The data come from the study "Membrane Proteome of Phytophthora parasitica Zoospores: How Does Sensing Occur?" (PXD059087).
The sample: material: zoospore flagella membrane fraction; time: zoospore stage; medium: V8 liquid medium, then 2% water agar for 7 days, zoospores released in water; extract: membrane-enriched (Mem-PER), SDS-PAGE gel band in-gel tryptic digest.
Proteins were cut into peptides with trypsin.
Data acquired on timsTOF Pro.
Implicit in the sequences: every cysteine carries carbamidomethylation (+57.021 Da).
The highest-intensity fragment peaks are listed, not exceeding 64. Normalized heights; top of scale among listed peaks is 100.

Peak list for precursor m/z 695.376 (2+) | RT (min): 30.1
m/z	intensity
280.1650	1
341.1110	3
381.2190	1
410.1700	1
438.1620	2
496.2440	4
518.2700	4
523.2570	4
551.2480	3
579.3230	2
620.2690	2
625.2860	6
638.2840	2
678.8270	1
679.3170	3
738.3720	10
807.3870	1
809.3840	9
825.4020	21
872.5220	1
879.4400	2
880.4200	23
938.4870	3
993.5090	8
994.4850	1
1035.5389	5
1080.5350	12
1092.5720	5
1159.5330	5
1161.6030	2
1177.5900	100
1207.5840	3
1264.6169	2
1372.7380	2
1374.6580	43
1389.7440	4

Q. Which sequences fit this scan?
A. LVPSIADDLYQR
Probability: 0.99

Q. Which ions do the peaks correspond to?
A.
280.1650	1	unknown
341.1110	3	unknown
381.2190	1	unknown
410.1700	1	unknown
438.1620	2	unknown
496.2440	4	unknown
518.2700	4	unknown
523.2570	4	unknown
551.2480	3	unknown
579.3230	2	y4
620.2690	2	unknown
625.2860	6	unknown
638.2840	2	unknown
678.8270	1	unknown
679.3170	3	unknown
738.3720	10	unknown
807.3870	1	unknown
809.3840	9	y6
825.4020	21	unknown
872.5220	1	unknown
879.4400	2	unknown
880.4200	23	y7
938.4870	3	unknown
993.5090	8	y8
994.4850	1	unknown
1035.5389	5	unknown
1080.5350	12	y9
1092.5720	5	unknown
1159.5330	5	unknown
1161.6030	2	unknown
1177.5900	100	y10
1207.5840	3	unknown
1264.6169	2	unknown
1372.7380	2	unknown
1374.6580	43	unknown
1389.7440	4	parent